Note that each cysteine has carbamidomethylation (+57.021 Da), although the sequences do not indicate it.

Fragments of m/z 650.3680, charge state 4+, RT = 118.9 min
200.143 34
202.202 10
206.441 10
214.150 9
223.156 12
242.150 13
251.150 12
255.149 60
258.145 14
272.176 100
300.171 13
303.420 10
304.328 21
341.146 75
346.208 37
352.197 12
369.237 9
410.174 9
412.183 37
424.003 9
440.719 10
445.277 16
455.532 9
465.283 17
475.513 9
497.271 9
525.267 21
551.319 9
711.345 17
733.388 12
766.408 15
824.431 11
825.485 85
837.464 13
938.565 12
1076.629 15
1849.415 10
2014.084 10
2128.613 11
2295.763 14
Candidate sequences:
- WLPAGDALLQMITIHLPSPVVAQK (probable, 90%)
Modifications: none
Chemical formula: C121H196N30O31S
Precursor mass error: +1.0 ppm
Cleavages seen: 7 of 23
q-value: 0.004
Peak assignments: 258.145 [y2-NH3], 272.176 [a2], 300.171 [b2], 341.146 [internal PAGD], 346.208 [y3], 352.197 [internal TIH], 412.183 [internal PAGDA], 445.277 [y4], 465.283 [internal ITIH], 525.267 [internal PAGDAL], 551.319 [internal PSPVVA], 711.345 [b7], 824.431 [b8], 825.485 [y8], 938.565 [y9]

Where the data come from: Protease for the digest: trypsin. The mass spectrometer used for acquisition was Q Exactive.